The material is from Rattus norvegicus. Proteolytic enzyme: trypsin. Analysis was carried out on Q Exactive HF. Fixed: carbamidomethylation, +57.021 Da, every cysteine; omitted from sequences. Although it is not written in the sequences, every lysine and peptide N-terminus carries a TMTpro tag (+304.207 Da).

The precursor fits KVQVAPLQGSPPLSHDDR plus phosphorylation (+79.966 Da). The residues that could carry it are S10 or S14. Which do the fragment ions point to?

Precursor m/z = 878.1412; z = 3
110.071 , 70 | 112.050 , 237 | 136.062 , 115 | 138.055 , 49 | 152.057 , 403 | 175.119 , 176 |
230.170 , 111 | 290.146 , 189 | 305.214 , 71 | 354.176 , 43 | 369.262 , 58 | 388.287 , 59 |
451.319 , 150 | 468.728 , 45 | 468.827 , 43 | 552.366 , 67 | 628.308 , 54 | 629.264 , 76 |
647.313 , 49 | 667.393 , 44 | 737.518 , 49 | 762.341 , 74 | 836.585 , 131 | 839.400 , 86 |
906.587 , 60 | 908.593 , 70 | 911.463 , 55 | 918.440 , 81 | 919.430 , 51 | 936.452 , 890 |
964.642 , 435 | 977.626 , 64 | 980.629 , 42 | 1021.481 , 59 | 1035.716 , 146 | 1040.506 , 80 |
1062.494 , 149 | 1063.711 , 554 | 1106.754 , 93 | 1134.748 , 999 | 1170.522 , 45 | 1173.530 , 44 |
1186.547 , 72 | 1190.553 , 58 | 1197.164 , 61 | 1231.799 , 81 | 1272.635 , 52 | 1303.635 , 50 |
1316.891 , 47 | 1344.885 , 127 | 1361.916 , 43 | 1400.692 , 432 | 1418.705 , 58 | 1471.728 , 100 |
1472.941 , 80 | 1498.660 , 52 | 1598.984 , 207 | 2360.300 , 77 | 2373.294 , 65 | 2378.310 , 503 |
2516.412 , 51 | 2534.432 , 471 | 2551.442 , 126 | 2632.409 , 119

Looking at y5 at 629.264, y7 at 839.400 and y8 at 936.452, the match is with S10, not with S14. The peptide is KVQVAPLQGS(ph)PPLSHDDR, with the modification on S10.

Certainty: confident, 99%
Labelled peaks:
| m/z | ion |
|---|---|
| 175.119 | y1 |
| 290.146 | y2 |
| 629.264 | y5 |
| 839.400 | y7 |
| 936.452 | y8 |
| 468.728 | y8^2 |
| 1498.660 | y13 |
| 737.518 | b1 |
| 369.262 | b1^2 |
| 836.585 | b2 |
| 964.642 | b3 |
| 1063.711 | b4 |
| 1134.748 | b5 |
| 1231.799 | b6 |
| 1344.885 | b7 |
| 1472.941 | b8 |
| 918.440 | y8-H2O |
| 919.430 | y8-NH3 |
| 1062.494 | y10-H3PO4 |
| 1190.553 | y11-H3PO4 |
| 1303.635 | y12-H3PO4 |
| 1400.692 | y13-H3PO4 |
| 1471.728 | y14-H3PO4 |
| 1598.984 | b10-H3PO4 |
| 2360.300 | b17-H3PO4 |
| 1035.716 | a4 |
| 1106.754 | a5 |
| 1316.891 | a7 |
| 2632.409 | precursor |
| 647.313 | internal-PPLSHD |
| 110.071 | H immonium |
| 305.214 | whole tag |